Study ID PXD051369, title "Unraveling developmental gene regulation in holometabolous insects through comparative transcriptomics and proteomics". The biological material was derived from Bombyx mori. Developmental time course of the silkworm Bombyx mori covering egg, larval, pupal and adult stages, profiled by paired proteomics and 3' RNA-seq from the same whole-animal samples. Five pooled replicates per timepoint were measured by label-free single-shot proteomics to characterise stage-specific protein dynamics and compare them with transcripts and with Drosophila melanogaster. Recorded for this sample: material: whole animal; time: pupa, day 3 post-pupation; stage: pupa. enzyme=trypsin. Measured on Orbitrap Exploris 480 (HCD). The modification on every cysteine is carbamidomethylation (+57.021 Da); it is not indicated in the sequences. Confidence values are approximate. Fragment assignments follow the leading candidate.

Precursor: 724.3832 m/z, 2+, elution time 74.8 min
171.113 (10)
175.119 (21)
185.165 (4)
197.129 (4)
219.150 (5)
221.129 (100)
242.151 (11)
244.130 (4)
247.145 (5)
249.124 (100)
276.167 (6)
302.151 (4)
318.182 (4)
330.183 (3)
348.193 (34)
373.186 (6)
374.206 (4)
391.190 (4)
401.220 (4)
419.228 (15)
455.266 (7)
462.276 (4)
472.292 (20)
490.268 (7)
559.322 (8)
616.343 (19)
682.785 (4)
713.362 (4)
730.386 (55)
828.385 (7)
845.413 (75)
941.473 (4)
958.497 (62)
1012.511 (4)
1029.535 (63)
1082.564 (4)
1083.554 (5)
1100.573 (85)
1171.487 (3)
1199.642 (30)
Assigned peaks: 171.113: internal VA | 175.119: y1 | 197.129: internal PV | 219.150: internal FV-CO | 221.129: a2 | 242.151: internal VAA | 247.145: internal FV | 249.124: b2 | 276.167: y2 | 318.182: internal FVA | 330.183: b3-H2O | 348.193: b3 | 401.220: b4-H2O | 419.228: b4 | 455.266: y4-NH3 | 462.276: a5 | 472.292: y4 | 490.268: b5 | 559.322: y5 | 616.343: y6 | 713.362: y7-NH3 | 730.386: y7 | 828.385: y8-NH3 | 845.413: y8 | 941.473: y9-NH3 | 958.497: y9 | 1012.511: y10-NH3 | 1029.535: y10 | 1082.564: y11-H2O | 1083.554: y11-NH3 | 1100.573: y11 | 1199.642: y12
Peptide call: TFVAALDNGSPVTR (confidence 99%)
Modified residues: none
Theoretical neutral mass: 1446.7467 Da
Error: +3.6 ppm
Intensity explained: 96%
Bond coverage: 11 of 13
Source protein: Ubiquinol-cytochrome c reductase core protein II (100127121, Q2F640)
Protein's organism: Bombyx mori
Measured neutral mass: 1446.752 Da
Stretches of unproven order: T1-F2, P11-V12